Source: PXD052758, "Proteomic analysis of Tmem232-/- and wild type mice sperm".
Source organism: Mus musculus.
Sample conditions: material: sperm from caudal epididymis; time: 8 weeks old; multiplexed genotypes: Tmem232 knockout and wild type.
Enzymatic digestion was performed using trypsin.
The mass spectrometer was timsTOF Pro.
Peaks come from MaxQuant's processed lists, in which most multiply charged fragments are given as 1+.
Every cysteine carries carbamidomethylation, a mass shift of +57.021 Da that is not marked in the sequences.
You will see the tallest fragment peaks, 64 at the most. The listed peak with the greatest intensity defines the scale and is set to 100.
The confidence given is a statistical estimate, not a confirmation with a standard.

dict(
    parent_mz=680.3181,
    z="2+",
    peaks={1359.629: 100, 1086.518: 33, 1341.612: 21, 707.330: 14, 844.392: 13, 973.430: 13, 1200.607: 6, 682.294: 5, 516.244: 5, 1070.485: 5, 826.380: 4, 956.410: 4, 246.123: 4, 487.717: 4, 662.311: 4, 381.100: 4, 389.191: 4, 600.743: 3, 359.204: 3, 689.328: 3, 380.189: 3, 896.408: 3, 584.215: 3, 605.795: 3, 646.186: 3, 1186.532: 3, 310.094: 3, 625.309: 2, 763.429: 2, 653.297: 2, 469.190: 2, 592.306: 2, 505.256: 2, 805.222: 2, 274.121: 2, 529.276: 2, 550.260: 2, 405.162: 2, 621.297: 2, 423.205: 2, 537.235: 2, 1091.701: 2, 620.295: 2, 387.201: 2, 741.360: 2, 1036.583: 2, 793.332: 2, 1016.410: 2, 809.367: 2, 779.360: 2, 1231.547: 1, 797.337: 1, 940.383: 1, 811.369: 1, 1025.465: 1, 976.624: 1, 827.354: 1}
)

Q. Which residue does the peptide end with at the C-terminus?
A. That is arginine (R).

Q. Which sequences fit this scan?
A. CILEHSSKDDR (firm, 99%)

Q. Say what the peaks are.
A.
246.123 a2
274.121 b2
359.204 a3
380.189 int. LEH
387.201 b3
516.244 b4
620.295 y5
625.309 a5
653.297 b5
689.328 y6-H2O
707.330 y6
809.367 b7-H2O
826.380 y7-H2O
827.354 y7-NH3
844.392 y7
956.410 y8-NH3
973.430 y8
1070.485 b9
1086.518 y9
1359.629 prec

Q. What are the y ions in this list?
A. y5, y6, y7, y8 and y9.

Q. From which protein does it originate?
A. Cysteine-rich secretory protein 2 (Crisp2, P16563), residues 79 to 89.

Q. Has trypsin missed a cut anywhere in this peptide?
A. Missed sites: 1, after K8.

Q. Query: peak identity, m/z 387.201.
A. m/z 387.201 is labelled b3, which refers to the first 3 residues (CIL), charge 1+.